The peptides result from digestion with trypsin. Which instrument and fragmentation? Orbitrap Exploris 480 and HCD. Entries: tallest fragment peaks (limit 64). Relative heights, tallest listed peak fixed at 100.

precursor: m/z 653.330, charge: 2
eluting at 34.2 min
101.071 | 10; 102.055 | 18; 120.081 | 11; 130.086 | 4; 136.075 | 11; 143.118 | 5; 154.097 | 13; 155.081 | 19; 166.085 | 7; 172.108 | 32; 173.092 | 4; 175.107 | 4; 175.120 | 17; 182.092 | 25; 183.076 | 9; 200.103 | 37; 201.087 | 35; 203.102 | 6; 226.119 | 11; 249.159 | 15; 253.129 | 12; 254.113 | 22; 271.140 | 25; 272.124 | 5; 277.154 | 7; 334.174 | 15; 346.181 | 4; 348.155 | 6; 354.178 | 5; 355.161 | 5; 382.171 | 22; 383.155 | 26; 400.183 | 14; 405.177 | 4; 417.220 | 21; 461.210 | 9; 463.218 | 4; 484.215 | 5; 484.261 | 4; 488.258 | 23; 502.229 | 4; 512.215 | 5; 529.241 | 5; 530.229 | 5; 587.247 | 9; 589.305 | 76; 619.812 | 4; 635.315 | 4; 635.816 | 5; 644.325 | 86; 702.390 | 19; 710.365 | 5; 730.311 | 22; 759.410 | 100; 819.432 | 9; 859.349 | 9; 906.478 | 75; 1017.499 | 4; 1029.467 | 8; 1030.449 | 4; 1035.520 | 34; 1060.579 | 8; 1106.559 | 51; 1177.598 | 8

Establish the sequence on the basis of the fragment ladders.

At charge 2+, a precursor m/z of 653.330 gives a neutral mass of 1304.645 Da.

y ions in order from the C-terminus, measured from water plus a proton (19.018):
y1 175.120: +156.102 = R
y? 417.220: +242.100 = a gap consistent with N + Q
y? 488.258: +71.038 = A
y? 589.305: +101.047 = T
y? 702.390: +113.085 = L/I
y? 759.410: +57.020 = G
y? 906.478: +147.068 = F
y? 1035.520: +129.042 = E
y? 1106.559: +71.039 = A
y? 1177.598: +71.039 = A
Gap between the last y ion and the whole peptide (MH+): 128.05 = Q

From the N-terminus, the b series, with one proton (1.007) as its origin:
b2 200.103: +199.096 = a gap consistent with A + Q
b3 271.140: +71.037 = A
b4 400.183: +129.043 = E

Reading, N- to C-terminus: QAAEFGLTA{242.100}R (unresolved stretches are given as masses). L stands for leucine or isoleucine, which have the same mass.

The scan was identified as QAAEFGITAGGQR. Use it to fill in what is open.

GGQ accounts for the 242.100 gap (calc. 242.102).
Calculated mass 1304.647 Da; observed 1304.645 Da.

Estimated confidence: high
Assignments: 759.410 -> y8; 644.325 -> prec-H2O++; 589.305 -> y6; 906.478 -> y9; 1106.559 -> y11; 200.103 -> b2; 201.087 -> int AE; 1035.520 -> y10; 172.108 -> a2; 383.155 -> b4-NH3; 182.092 -> b2-H2O; 271.140 -> b3; 488.258 -> y5; 382.171 -> b4-H2O; 254.113 -> b3-NH3; 417.220 -> y4; 702.390 -> y7; 155.081 -> int TA-H2O; 102.055 -> imm E; 175.120 -> y1; 400.183 -> b4; 253.129 -> b3-H2O; 120.081 -> imm F; 101.071 -> a1; 587.247 -> b6-NH3; 183.076 -> b2-NH3; 1177.598 -> y12; 348.155 -> int AEF; 530.229 -> b5-NH3; 272.124 -> int AAE; 529.241 -> b5-H2O; 405.177 -> int AEFG; 173.092 -> int TA